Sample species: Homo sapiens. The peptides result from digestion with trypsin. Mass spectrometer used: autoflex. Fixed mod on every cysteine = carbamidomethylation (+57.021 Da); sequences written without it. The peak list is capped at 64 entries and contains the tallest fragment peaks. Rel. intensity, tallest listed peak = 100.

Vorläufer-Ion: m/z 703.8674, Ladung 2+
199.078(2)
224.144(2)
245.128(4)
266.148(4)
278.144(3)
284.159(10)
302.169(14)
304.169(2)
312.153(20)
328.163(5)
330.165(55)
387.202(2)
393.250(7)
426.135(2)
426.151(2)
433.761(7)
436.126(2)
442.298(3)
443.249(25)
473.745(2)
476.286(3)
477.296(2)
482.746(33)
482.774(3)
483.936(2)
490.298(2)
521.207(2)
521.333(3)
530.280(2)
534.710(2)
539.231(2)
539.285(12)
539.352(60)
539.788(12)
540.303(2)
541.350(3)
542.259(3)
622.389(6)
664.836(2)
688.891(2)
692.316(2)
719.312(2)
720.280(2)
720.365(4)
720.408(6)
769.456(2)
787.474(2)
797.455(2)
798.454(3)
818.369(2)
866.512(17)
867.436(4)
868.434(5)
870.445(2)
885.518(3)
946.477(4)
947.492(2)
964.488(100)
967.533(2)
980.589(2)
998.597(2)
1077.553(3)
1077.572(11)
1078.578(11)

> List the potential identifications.
1. [Acetyl]-SSILPFT[Phospho]PPVVK (prob. 0.99)

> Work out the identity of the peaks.
y8 964.488, y5 539.352, b3 330.165, y8++ 482.746, b4 443.249, b3-H2O 312.153, y8-H3PO4 866.512, a3 302.169, y9++ iso1 539.788, y9++ 539.285, y9 iso1 1078.578, y9 1077.572, internal-PPVV 393.250, y8-H3PO4++ 433.761, y6-H3PO4 622.389, y7 iso1 868.434, y8-H2O 946.477, y7 867.436, internal-PF 245.128, y6 720.365, y4 442.298, b5 540.303, internal-PFT[Phospho]PPV 719.312, y7-H3PO4 769.456, y9-H3PO4++ 490.298, y9-H2O++ 530.280, y8-H2O++ 473.745

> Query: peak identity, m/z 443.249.
Peak m/z 443.249 -> b4: the first 4 residues (SSIL), charge 1+.

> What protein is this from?
Mothers against decapentaplegic homolog 2 (SMAD2, Q15796), residues 2 to 13.

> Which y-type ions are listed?
y4, y5, y6, y7, y8 and y9.

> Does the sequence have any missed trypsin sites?
The peptide contains none.